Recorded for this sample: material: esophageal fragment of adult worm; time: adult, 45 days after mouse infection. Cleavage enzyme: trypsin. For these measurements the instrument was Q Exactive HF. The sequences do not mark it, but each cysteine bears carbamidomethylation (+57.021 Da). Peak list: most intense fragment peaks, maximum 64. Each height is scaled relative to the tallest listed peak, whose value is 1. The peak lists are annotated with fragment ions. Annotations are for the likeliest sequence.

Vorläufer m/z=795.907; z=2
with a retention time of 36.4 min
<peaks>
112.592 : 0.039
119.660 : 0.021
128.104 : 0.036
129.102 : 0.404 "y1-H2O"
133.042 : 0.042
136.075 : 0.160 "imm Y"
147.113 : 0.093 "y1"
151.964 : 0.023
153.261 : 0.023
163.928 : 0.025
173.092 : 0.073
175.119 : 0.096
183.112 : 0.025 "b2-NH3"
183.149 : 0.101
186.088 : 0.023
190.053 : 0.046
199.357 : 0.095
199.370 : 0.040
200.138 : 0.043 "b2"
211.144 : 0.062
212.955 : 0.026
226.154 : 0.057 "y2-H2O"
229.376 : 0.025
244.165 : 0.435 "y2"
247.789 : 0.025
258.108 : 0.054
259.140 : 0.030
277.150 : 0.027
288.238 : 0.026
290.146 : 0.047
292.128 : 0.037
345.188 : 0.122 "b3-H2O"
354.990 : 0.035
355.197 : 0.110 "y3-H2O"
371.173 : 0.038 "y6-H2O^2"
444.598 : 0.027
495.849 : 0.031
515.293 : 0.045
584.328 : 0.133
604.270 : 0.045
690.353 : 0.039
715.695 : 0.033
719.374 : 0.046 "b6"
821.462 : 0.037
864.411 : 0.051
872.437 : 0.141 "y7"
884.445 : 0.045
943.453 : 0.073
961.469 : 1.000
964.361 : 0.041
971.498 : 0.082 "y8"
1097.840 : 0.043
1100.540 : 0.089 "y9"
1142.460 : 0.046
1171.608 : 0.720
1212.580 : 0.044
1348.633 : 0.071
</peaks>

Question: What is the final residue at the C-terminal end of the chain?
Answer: Lysine, symbol K.

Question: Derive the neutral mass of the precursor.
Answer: M = (m/z − 1.00728) × 2 = 1589.799 Da.

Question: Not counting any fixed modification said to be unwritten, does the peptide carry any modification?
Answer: No modification to report.

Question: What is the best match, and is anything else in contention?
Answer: KAYQEVLQEEEPK - confident

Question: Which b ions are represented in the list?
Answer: b2 and b6.

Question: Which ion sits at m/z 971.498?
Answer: m/z 971.498 is assigned as y8, that is, the last 8 residues (VLQEEEPK), charge 1+.

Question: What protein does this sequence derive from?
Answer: Annexin B2 (C3VEV0), residues 124 to 136; the same sequence is also encoded elsewhere (other genes: 1).

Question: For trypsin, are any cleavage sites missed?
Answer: 1: after K1.